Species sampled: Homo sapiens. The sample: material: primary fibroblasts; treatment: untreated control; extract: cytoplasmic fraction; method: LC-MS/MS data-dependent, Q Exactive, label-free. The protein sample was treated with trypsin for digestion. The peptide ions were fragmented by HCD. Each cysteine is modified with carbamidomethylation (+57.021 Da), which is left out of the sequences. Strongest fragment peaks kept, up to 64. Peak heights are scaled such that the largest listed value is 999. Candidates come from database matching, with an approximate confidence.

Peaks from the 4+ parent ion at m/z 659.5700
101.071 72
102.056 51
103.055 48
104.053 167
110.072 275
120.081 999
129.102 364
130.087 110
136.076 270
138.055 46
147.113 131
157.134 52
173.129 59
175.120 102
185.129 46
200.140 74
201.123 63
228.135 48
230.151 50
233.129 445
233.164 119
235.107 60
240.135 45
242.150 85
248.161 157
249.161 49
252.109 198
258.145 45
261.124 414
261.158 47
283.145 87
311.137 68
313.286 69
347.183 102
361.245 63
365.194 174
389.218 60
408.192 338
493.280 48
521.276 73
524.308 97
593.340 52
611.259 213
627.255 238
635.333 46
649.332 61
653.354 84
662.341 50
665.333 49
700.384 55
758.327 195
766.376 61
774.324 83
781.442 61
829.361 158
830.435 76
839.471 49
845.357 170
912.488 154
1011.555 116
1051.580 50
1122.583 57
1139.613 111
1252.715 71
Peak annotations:
y1 +K: 147.113
y2 +T: 248.161
y3 +L: 361.245
y4 +Y: 524.308
y5 +E: 653.354
y6 +K: 781.442
y6+++: 261.158
y7 +M: 912.488
y8 +V: 1011.555
y9 +Q: 1139.613
y10 +I: 1252.715
y11++ +F: 700.384
y13++ +PY: 830.435
b2 +HN: 252.109
b3 +I: 365.194
b5 +MD: 611.259
b6 +F: 758.327
b7 +A: 829.361
y1-H2O: 129.102
y1-NH3: 130.087
y2-H2O: 230.151
y5-H2O: 635.333
y9-NH3: 1122.583
b3-H2O: 347.183
int. NI-CO: 200.140
int. NI: 228.135
int. PY-CO: 233.129
int. KE-H2O: 240.135
int. IQ: 242.150
int. KE: 258.145
int. PY: 261.124
int. YF-CO: 283.145
int. YF: 311.137
int. FIQ: 389.218
int. PYF: 408.192
int. PYFI: 521.276
int. PYFIQ: 649.332
Imm-Q: 101.071
Imm-E: 102.056
Imm-M: 104.053
Imm-H: 110.072
Imm-F: 120.081
Imm-Y: 136.076
Shortlist:
1. HNIMDFAM(ox)PYFIQVMKEYLTK - toss-up
2. HNIM(ox)DFAMPYFIQVMKEYLTK - long shot
The doubt is over which residue is modified.
Source protein: Clathrin heavy chain 1 (CLTC, Q00610)
Species: Homo sapiens
Neutral mass: 2634.251 Da